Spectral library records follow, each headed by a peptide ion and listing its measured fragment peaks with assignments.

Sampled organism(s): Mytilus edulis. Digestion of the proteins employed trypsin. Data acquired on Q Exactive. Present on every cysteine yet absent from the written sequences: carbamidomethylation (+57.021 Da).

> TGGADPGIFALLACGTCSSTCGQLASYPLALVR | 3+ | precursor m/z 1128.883
(274.186, 45) y2,
(282.180, 64) int. PLA,
(313.149, 46),
(346.117, 51) int. CGQ,
(387.272, 150) y3,
(395.265, 47) int. PLAL,
(402.159, 166) b5,
(458.305, 117) y4,
(486.270, 56) int. PGIFA,
(599.352, 144) int. PGIFAL,
(651.414, 62) y6-NH3,
(668.444, 999) y6,
(669.318, 361) b8,
(785.322, 49),
(802.376, 134),
(816.384, 148) b9,
(831.506, 324) y7,
(887.423, 198) b10,
(891.872, 47),
(918.537, 791) y8,
(982.507, 54) b11-H2O,
(989.573, 968) y9,
(1000.514, 307) b11,
(1062.442, 51),
(1067.967, 47),
(1095.585, 44) b12-H2O,
(1102.662, 472) y10,
(1113.591, 170) b12,
(1230.716, 47) y11,
(1231.702, 47),
(1283.493, 104),
(1287.742, 261) y12,
(1447.781, 240) y13,
(1545.650, 46),
(1548.802, 115) y14,
(1549.831, 75),
(1635.838, 155) y15,
(1722.872, 106) y16,
(1723.849, 116),
(2041.979, 49)
Match confidence: 99%

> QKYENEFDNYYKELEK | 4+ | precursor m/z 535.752
(195.112, 163),
(222.123, 292),
(226.082, 153),
(230.077, 367) int. DN,
(231.113, 179),
(239.150, 184) b2-H2O,
(240.133, 635) b2-NH3,
(250.118, 221),
(258.145, 452) y2-H2O,
(263.102, 202) int. FD,
(276.155, 264) y2,
(292.164, 152) int. KY,
(293.112, 193) int. YE,
(299.061, 779),
(328.128, 150),
(351.165, 175),
(385.186, 463),
(389.238, 381) y3,
(403.198, 579) b3-NH3,
(415.038, 240),
(430.186, 154),
(486.755, 156) y7 2+,
(500.272, 333) y4-H2O,
(518.282, 599) y4,
(531.257, 202),
(532.240, 471) b4-NH3,
(543.777, 251) y8 2+,
(592.775, 162) y9-NH3 2+,
(601.287, 597) y9 2+,
(628.272, 200),
(629.257, 281),
(646.282, 155) b5-NH3,
(646.376, 696) y5,
(663.336, 175),
(674.825, 260) y10 2+,
(758.294, 162),
(809.438, 999) y6,
(972.503, 386) y7,
(1086.541, 179) y8,
(1202.558, 170)
Match confidence: 99%